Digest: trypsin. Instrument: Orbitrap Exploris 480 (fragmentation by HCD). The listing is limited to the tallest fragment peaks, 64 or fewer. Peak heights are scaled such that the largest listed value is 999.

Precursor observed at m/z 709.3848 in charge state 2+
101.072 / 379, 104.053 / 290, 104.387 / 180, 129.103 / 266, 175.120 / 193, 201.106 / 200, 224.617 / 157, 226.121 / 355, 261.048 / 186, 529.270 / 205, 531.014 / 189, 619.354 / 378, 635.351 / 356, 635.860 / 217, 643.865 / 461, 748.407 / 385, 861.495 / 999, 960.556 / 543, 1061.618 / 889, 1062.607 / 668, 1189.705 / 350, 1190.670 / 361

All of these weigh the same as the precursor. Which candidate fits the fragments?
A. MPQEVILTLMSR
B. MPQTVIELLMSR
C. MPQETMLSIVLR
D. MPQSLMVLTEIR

Option B. Matches (b and y ions) = 3 for A, 7 for B, 3 for C and 4 for D.

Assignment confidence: firm
Peak identities: imm Q at 101.072; imm M at 104.053; y1 at 175.120; a2 at 201.106; int PQ at 226.121; y5 at 619.354; y11-NH3(2+) at 635.351; y11(2+) at 643.865; y6 at 748.407; y7 at 861.495; y8 at 960.556; y9 at 1061.618